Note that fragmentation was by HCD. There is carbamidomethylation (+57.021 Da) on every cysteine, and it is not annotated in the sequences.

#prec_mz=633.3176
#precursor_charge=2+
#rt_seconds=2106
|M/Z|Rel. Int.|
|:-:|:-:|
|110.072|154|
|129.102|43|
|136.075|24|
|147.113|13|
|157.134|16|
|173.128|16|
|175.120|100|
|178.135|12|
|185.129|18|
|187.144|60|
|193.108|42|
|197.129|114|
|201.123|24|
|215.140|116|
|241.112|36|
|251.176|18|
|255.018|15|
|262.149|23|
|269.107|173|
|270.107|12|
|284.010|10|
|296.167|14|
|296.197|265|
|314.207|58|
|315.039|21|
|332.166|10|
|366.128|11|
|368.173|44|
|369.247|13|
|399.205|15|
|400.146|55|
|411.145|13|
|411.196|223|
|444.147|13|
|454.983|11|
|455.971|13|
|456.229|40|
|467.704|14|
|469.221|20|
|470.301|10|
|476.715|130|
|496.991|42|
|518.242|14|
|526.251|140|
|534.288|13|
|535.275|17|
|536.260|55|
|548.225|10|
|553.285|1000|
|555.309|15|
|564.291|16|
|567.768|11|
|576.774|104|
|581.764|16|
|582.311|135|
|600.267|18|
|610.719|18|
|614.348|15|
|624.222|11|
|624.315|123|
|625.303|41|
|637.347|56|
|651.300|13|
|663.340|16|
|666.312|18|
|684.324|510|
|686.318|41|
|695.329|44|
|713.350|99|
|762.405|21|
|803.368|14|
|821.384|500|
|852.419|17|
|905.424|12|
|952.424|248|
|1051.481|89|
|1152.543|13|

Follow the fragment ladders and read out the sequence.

Taking the precursor at m/z 633.3176 with its charge of 2+, we get a neutral mass of 1264.621 Da.

y series, C-terminal residue first, counted from water plus a proton (19.018):
y1 175.120: +156.102 = R
y2 262.149: +87.029 = S
y3 399.205: +137.056 = H
y4 456.229: +57.024 = G
y5 553.285: +97.056 = P
y6 684.324: +131.039 = M
y7 821.384: +137.060 = H
y8 952.424: +131.040 = M
y9 1051.481: +99.057 = V
y10 1152.543: +101.062 = T
MH+ - last y ion: 113.08 = L/I

b series, read from the N-terminus, starting from a proton (1.007):
b2 215.140: +214.133 = a mass that would fit L/I + T
b3 314.207: +99.067 = V
b5 582.311: +268.104 = a mass that would fit H + M
b6 713.350: +131.039 = M

The matched peptide is LTVMHMPGHSR, calculated mass 1264.617 Da. These steps cannot tell L from I.

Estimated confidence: near certain
Fragment assignments: immonium H 110.072, internal TV-CO 173.128, y1 175.120, a2 187.144, b2-H2O 197.129, internal TV 201.123, b2 215.140, internal MH-CO 241.112, y2 262.149, internal MH 269.107, b3-H2O 296.197, b3 314.207, internal TVM 332.166, internal VMH 368.173, y3 399.205, internal MHM 400.146, y7++ 411.196, y4 456.229, y8-H2O++ 467.704, internal TVMH 469.221, y8++ 476.715, y9++ 526.251, y5-H2O 535.275, y5-NH3 536.260, y5 553.285, b5-H2O 564.291, y10-H2O++ 567.768, y10++ 576.774, b5 582.311, parent-H2O++ 624.315, y6-H2O 666.312, y6 684.324, b6-H2O 695.329, b6 713.350, y7-H2O 803.368, y7 821.384, y8 952.424, y9 1051.481, y10 1152.543